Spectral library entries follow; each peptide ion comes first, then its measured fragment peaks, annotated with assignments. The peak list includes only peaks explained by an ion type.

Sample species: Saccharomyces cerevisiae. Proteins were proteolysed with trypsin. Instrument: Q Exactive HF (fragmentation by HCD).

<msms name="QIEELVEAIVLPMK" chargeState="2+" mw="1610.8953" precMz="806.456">
<mz_values>102.055 129.103 130.086 147.113 185.165 201.124 213.160 214.155 224.140 225.123 229.119 241.082 242.150 243.133 259.092 278.154 300.155 314.171 342.204 353.182 354.166 371.193 372.175 375.207 413.240 482.225 483.209 488.291 500.235 587.359 595.309 596.294 771.483 797.455 894.460 900.523 999.592 1007.543 1106.601 1112.682</mz_values>
<intensity_values>15 21 7 17 7 7 9 60 12 18 8 14 18 9 34 11 20 9 7 10 25 8 11 100 19 12 28 32 9 11 7 10 12 7 12 18 18 8 8 7</intensity_values>
<label>"E immonium" "y(1)-H2O" "y(1)-NH3" "y(1)" "LV-CO internal" "VE-CO internal" "LV internal" "a(2)" "b(2)-H2O" "b(2)-NH3" "VE internal" "EE-H2O internal" "b(2)" "IE internal" "EE internal" "y(2)" "VEA internal" "EAI internal" "ELV internal" "b(3)-H2O" "b(3)-NH3" "b(3)" "IEE internal" "y(3)" "LVEA internal" "b(4)-H2O" "b(4)-NH3" "y(4)" "b(4)" "y(5)" "b(5)-H2O" "b(5)-NH3" "y(7)" "p-H2O^2+" "b(8)-H2O" "y(8)" "y(9)" "b(9)-H2O" "b(10)-H2O" "y(10)"</label>
</msms>
Chance of being right: 99%

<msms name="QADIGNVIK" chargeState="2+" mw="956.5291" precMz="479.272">
<mz_values>101.071 129.102 130.086 147.113 172.108 182.094 183.076 260.197 271.140 297.120 470.267 530.330 581.267 643.415 680.336 758.441</mz_values>
<intensity_values>32 89 52 83 23 10 23 42 47 16 39 100 60 21 39 25</intensity_values>
<label>"a(1)" "y(1)-H2O" "y(1)-NH3" "y(1)" "a(2)" "b(2)-H2O" "b(2)-NH3" "y(2)" "GNV internal" "b(3)-H2O" "p-H2O^2+" "y(5)" "b(6)-H2O" "y(6)" "b(7)-H2O" "y(7)"</label>
</msms>
Chance of being right: 99%

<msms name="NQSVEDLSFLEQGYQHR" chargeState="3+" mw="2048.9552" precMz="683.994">
<mz_values>101.071 102.055 110.072 120.081 136.076 159.113 173.128 175.119 187.108 201.124 215.140 225.099 226.083 229.118 235.108 243.109 243.135 245.077 298.140 312.131 312.179 316.151 330.138 344.145 386.182 431.177 440.237 515.759 589.295 603.298 632.807 660.322 689.349 746.861 771.355 788.381 811.381 900.399 917.423 1030.507 1177.574 1264.607</mz_values>
<intensity_values>19 16 22 100 34 39 10 51 32 24 11 13 76 19 15 80 11 23 14 30 33 16 13 18 14 23 30 12 13 19 25 80 12 12 17 73 15 13 83 57 38 43</intensity_values>
<label>"Q immonium" "E immonium" "H immonium" "F immonium" "Y immonium" "SV-CO internal" "LS-CO internal" "y(1)" "SV internal" "LS internal" "LE-CO internal" "b(2)-H2O" "b(2)-NH3" "VE internal" "SF internal" "b(2)" "LE internal" "ED internal" "SVE-H2O internal" "b(3)-H2O" "y(2)" "SVE internal" "b(3)" "VED internal" "y(6)-NH3^2+" "SVED internal" "y(3)" "y(8)^2+" "y(9)^2+" "y(4)" "y(10)^2+" "y(5)" "y(11)^2+" "y(12)^2+" "y(6)-NH3" "y(6)" "y(13)^2+" "y(7)-NH3" "y(7)" "y(8)" "y(9)" "y(10)"</label>
</msms>
Chance of being right: 99%

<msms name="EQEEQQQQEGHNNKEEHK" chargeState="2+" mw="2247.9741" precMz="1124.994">
<mz_values>110.072 240.098 258.108 259.091 266.161 284.171 369.140 387.150 395.204 413.214 498.185 524.248 542.256 626.239 644.253 670.352 754.298 772.312 784.398 794.856 858.890 867.402 882.361 898.438 900.371 923.409 931.922 987.433 996.443 1035.494 1042.937 1043.438 1051.945 1075.492 1092.518 1115.995 1221.561 1332.593 1349.619 1351.553 1460.657 1465.604 1477.675 1588.718 1605.738 1948.803</mz_values>
<intensity_values>5 11 6 4 9 20 12 6 6 10 8 5 12 6 4 7 7 6 8 4 11 7 4 15 5 8 9 4 9 9 12 18 30 5 27 100 13 10 9 6 9 4 7 5 5 4</intensity_values>
<label>"H immonium" "b(2)-H2O" "b(2)" "EE internal" "y(2)-H2O" "y(2)" "b(3)-H2O" "b(3)" "y(3)-H2O" "y(3)" "b(4)-H2O" "y(4)-H2O" "y(4)" "b(5)-H2O" "b(5)" "y(5)" "b(6)-H2O" "b(6)" "y(6)" "y(13)-NH3^2+" "y(14)-NH3^2+" "y(14)^2+" "b(7)-H2O" "y(7)" "b(7)" "y(15)-NH3^2+" "y(15)^2+" "y(16)-H2O^2+" "y(16)^2+" "y(8)" "b(17)-H2O^2+" "b(17)-NH3^2+" "b(17)^2+" "y(9)-NH3" "y(9)" "p-H2O^2+" "y(10)" "y(11)-NH3" "y(11)" "b(11)" "y(12)-NH3" "b(12)" "y(12)" "y(13)-NH3" "y(13)" "b(16)-NH3"</label>
</msms>
Chance of being right: 99%